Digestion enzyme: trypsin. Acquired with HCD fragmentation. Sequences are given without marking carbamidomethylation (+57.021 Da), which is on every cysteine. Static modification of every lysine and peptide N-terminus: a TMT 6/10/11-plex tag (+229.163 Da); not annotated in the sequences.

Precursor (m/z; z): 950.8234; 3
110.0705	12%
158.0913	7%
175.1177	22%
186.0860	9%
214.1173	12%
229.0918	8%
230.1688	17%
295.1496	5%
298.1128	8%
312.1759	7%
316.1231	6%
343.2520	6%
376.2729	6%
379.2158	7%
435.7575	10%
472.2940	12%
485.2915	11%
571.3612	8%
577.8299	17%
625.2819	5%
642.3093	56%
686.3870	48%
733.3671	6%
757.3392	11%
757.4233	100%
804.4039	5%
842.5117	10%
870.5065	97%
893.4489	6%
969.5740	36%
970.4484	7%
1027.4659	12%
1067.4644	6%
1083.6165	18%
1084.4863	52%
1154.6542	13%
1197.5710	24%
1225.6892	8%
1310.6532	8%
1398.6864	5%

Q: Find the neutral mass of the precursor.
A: That works out to 2849.448 Da: (m/z − 1.00728) × 3.

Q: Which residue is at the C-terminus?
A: Arginine, R.

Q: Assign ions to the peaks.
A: 175.1177 -> y1 | 312.1759 -> y2 | 642.3093 -> y5 | 757.3392 -> y6 | 970.4484 -> y9 | 1027.4659 -> y10 | 1084.4863 -> y11 | 1197.5710 -> y12 | 1310.6532 -> y13 | 343.2520 -> b1 | 472.2940 -> b2 | 571.3612 -> b3 | 686.3870 -> b4 | 757.4233 -> b5 | 870.5065 -> b6 | 969.5740 -> b7 | 1083.6165 -> b8 | 1154.6542 -> b9 | 1225.6892 -> b10 | 158.0913 -> y1-NH3 | 295.1496 -> y2-NH3 | 625.2819 -> y5-NH3 | 1067.4644 -> y11-NH3 | 842.5117 -> a6 | 186.0860 -> internal NA | 214.1173 -> internal VN | 229.0918 -> internal NN | 298.1128 -> internal NNS-H2O | 316.1231 -> internal NNS | 110.0705 -> Imm-H | 230.1688 -> cleaved tag

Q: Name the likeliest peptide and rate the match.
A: LEVDAIVNAANNSLLGGGGVDGCIHR (high)

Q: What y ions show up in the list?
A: y1, y2, y5, y6, y9, y10, y11, y12 and y13.

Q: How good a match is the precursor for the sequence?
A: The theoretical m/z is 950.8292, which gives an error of -6.1 ppm.

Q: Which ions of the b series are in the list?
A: b1, b2, b3, b4, b5, b6, b7, b8, b9 and b10.

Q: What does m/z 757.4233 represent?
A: The annotation at m/z 757.4233 is b5, which stands for the first 5 residues (LEVDA), charge 1+.